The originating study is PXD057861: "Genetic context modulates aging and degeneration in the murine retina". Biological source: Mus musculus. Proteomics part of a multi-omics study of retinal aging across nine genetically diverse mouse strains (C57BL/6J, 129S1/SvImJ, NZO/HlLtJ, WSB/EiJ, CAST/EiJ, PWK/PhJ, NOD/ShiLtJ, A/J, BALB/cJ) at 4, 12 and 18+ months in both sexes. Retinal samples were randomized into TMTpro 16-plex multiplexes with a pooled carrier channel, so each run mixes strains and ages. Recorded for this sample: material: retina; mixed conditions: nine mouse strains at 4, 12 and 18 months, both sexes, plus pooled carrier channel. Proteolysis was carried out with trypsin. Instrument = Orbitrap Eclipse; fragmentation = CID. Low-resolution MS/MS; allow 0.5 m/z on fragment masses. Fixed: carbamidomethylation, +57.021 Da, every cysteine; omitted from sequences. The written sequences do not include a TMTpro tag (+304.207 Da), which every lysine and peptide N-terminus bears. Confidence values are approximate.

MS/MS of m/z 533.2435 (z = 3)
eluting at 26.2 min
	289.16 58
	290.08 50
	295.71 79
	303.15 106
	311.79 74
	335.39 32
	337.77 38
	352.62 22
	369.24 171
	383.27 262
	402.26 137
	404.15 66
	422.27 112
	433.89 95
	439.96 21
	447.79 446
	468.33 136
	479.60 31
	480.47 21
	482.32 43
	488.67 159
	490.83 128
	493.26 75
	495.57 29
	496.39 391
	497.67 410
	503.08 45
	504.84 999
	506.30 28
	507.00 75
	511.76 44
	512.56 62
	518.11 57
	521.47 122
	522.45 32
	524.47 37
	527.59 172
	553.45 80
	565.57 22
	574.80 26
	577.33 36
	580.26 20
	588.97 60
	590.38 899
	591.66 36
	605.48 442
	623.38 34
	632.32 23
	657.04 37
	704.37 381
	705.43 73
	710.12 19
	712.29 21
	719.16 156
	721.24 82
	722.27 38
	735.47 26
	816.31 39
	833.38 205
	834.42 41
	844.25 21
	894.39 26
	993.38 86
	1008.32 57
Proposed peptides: {"YHCENPASCR": "99%"}
Molecular formula: C59[13C]7H101N19[15N]2O21S2
Theoretical neutral mass: 1596.7098 Da
Error: -0.7 ppm
Intensity explained: 65%
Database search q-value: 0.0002
Protein's organism: Mus musculus
Precursor neutral mass: 1596.709 Da
Order not fixed by the main ion series: C9-R10
What each peak is:
y5++: 295.71
b2++: 303.15
b3++: 383.27
y3: 422.27
b4++: 447.79
b1: 468.33
y4: 493.26
y8++: 497.67
b5++: 504.84
prec-H2O+++: 527.59
b6++: 553.45
b7++: 588.97
y5: 590.38
b2: 605.48
b8++: 632.32
y6: 704.37
y6 iso1: 705.43
y7: 833.38
y7 iso1: 834.42
b4: 894.39
y8: 993.38